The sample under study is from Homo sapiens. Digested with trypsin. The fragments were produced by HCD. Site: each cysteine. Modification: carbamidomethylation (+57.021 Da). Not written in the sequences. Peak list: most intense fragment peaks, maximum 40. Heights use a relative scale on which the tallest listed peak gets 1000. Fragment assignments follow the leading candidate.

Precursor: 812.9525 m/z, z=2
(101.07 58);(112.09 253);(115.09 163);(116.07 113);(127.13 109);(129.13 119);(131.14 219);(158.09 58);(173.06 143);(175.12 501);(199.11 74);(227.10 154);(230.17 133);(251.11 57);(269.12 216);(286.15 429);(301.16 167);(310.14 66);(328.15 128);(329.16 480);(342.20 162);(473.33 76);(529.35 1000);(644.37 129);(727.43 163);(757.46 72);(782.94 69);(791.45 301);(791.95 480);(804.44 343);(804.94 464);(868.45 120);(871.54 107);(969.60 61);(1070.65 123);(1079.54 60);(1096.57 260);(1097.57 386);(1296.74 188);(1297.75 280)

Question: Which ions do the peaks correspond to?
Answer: 175.12 -> y1; 529.35 -> y4; 644.37 -> y5; 757.46 -> y6; 969.60 -> y8; 1070.65 -> y9; 1296.74 -> y11; 173.06 -> b1; 329.16 -> b2; 868.45 -> b7; 1096.57 -> b9; 158.09 -> y1-NH3; 286.15 -> y2-NH3; 1079.54 -> b9-NH3; 301.16 -> a2; 804.44 -> prec-NH3^2; 199.11 -> internal PE-CO; 227.10 -> internal PE; 310.14 -> internal PET-H2O; 328.15 -> internal PET; 342.20 -> internal LID; 101.07 -> immonium Q; 112.09 -> immonium R-NH3; 804.94 -> prec-NH3^2 M+1; 1297.75 -> y11 M+1

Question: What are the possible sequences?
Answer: [Carbamyl]-ERPETVLIDLIQR
Confidence in the match: 99%
Next best: none close

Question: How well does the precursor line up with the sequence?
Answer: Calculated m/z: 812.9545; error: -2.4 ppm.

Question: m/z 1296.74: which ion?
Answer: The peak at m/z 1296.74 is assigned to y11, which represents the last 11 residues (PETVLIDLIQR), charge 1+.

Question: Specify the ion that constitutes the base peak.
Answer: That peak, m/z 529.35, is y4: the last 4 residues (LIQR), charge 1+.

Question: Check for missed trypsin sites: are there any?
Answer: No site was missed.